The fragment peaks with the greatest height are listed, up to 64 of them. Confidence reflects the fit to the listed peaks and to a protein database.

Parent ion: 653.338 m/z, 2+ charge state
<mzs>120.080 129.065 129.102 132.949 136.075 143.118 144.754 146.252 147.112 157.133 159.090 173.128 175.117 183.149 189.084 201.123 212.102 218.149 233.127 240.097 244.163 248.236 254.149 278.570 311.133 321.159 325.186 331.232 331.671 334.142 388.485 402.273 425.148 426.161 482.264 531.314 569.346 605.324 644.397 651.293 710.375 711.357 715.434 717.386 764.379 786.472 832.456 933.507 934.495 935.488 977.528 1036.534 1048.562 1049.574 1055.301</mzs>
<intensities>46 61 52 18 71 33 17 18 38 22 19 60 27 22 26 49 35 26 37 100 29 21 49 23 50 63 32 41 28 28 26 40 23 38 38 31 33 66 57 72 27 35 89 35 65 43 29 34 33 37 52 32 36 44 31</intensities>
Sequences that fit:
* EQADFAIEALAK 0.50
* EQADFALEALAK 0.50
Matched peaks for the first candidate: imm. F (120.080), y_1-H2O (129.102), y_1 (147.112), y_2-NH3 (201.123), y_2 (218.149), b_2-H2O (240.097), b_3-H2O (311.133), y_3 (331.232), int ADF (334.142), y_4 (402.273), b_4-H2O (426.161), y_5 (531.314), y_6 (644.397), y_7 (715.434), y_9 (977.528), y_10 (1048.562), y_10 13C (1049.574)

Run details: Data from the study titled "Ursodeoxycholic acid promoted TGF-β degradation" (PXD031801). The analysed material came from Mus musculus. Peptides were produced with trypsin as the protease. The spectra come from Orbitrap Fusion Lumos, and fragmentation was by HCD.